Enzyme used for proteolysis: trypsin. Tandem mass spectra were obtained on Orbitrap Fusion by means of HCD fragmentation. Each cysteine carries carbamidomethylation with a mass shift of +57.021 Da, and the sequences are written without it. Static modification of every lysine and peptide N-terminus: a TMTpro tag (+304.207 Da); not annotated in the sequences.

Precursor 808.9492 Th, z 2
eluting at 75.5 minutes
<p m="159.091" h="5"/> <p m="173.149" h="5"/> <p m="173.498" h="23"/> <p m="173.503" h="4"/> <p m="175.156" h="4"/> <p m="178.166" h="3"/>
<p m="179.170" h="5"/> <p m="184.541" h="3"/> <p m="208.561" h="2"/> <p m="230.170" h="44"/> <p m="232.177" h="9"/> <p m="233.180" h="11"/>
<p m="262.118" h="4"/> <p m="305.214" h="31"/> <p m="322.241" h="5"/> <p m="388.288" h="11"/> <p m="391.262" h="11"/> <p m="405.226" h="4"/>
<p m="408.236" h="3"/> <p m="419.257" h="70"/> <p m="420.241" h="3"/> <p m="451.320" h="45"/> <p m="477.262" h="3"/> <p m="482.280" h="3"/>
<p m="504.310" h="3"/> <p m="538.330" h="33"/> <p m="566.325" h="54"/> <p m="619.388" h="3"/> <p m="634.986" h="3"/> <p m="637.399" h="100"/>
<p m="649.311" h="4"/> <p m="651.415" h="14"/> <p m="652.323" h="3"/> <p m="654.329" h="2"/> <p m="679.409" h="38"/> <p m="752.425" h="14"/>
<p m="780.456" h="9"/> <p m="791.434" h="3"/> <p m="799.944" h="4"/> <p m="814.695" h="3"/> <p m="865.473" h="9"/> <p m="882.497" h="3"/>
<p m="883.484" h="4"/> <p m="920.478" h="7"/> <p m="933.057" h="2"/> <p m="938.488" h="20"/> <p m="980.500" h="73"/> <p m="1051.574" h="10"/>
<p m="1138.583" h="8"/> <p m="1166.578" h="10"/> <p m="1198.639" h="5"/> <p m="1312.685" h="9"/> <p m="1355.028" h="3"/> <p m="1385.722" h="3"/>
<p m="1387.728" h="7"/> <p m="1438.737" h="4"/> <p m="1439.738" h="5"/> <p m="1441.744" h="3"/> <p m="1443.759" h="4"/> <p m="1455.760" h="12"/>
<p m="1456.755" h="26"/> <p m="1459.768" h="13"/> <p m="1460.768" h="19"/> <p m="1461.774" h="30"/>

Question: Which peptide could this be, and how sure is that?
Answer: {"NFLEGDWK": "confident, 99%"}

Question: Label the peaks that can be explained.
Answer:
- 159.091: immonium W
- 305.214: cleaved tag
- 391.262: a1
- 405.226: y4++
- 419.257: b1
- 451.320: y1
- 538.330: a2
- 566.325: b2
- 619.388: y2-H2O
- 637.399: y2
- 651.415: a3
- 679.409: b3
- 752.425: y3
- 791.434: y4-H2O
- 799.944: parent-H2O++
- 865.473: b5
- 920.478: y5-H2O
- 938.488: y5
- 980.500: b6
- 1051.574: y6
- 1138.583: a7
- 1166.578: b7
- 1198.639: y7

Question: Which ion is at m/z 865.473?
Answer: mz=865.473; ion=b5; description=the first 5 residues (NFLEG), charge 1+